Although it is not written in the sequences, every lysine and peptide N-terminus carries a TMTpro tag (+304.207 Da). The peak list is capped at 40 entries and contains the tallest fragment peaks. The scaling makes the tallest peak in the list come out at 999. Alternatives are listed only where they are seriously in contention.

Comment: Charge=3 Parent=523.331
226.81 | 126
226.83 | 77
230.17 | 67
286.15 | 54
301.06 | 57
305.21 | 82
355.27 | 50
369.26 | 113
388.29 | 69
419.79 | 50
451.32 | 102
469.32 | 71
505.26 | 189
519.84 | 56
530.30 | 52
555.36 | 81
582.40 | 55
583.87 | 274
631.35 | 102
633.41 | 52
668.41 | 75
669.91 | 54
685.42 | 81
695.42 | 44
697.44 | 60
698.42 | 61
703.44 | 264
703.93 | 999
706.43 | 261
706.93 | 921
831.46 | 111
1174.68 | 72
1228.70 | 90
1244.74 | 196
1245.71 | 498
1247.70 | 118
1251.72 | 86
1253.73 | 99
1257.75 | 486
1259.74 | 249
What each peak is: y5 530.30, y6 +T 631.35, y8 +TV 831.46, b1²⁺ +K 369.26, b2²⁺ +T 419.79, b3²⁺ +V 469.32, b4²⁺ +T 519.84, b5²⁺ +A 555.36, b6²⁺ +G 583.87, b7²⁺ +V 633.41, b8²⁺ +Q 697.44, y2-NH3 286.15, whole tag 305.21
Putative peptide: KTVTAGVQR (99%)
Modified residues: only the fixed ones
Formula: C56[13C]14H124N16[15N]4O19
Explained intensity: 18%
Bond coverage: 8 of 8
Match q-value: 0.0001
Source protein: Uncharacterized protein (Bd2490, Q6MKB5)
Position in protein: 43-51
Taxon: Bdellovibrio bacteriovorus
Measured neutral mass: 1566.971 Da

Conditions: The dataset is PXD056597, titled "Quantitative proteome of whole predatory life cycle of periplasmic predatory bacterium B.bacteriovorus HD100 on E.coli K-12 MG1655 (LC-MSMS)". This sample is of Bdellovibrio bacteriovorus HD100 origin. Recorded for this sample: strain: HD100 and K-12 MG1655; material: cell pellet; genotype: wild type; medium: Ca/HEPES buffer. Cleavage enzyme: trypsin. MS/MS acquired on Orbitrap Fusion Lumos.